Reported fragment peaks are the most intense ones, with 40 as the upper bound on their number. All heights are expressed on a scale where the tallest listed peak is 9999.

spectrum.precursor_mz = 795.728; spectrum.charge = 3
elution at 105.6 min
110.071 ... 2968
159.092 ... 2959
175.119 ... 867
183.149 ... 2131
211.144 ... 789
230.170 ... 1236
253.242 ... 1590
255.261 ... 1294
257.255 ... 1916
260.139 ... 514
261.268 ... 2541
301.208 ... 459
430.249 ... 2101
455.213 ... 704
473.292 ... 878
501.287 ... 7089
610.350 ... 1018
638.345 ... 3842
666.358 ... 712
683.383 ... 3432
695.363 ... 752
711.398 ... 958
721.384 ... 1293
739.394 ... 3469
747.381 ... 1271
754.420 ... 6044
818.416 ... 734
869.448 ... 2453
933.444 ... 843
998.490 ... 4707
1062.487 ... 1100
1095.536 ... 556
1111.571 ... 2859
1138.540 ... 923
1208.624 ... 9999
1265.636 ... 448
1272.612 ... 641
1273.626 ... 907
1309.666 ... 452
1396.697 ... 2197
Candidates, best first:
- (tmt)-AEAHTWSTPIEDAPSGM(ox)LAR: near certain, 99%
Theoretical neutral mass: 2384.1633 Da
Matched intensity: 83%
Bonds covered: 11 of 19
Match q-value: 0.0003
Assigned peaks: 1208.624 = y12-CH4SO+, 501.287 = b3+, 754.420 = y8-CH4SO+, 998.490 = y10-CH4SO+, 638.345 = b4+, 739.394 = b5+, 683.383 = y7-CH4SO+, 110.071 = H immonium, 159.092 = W immonium, 1111.571 = y11-CH4SO+, 869.448 = y9-CH4SO+, 1396.697 = y14-CH4SO+, 430.249 = b2+, 721.384 = b5-H2O+, 747.381 = y7+, 230.170 = intact tag, 1062.487 = y10+, 610.350 = a4+, 711.398 = a5+, 1273.626 = y12+ iso1, 473.292 = a3+, 175.119 = y1+, 933.444 = y9+, 818.416 = y8+, 455.213 = internal PIED, 1272.612 = y12+, 1095.536 = b8-H2O+, 301.208 = b1+, 1309.666 = y13-CH4SO+

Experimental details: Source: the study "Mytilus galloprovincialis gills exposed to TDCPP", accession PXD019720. Species of origin: Mytilus galloprovincialis. Conditions of this sample: run type: fraction series; material: gills; mixed conditions: control, solvent control (acetone) and TDCPP 10 µg/L at 7 and 28 days; extract: high pH reversed-phase peptide fraction; fraction: fraction 5. The digesting enzyme was trypsin. What were the spectra measured on? LTQ Orbitrap Elite.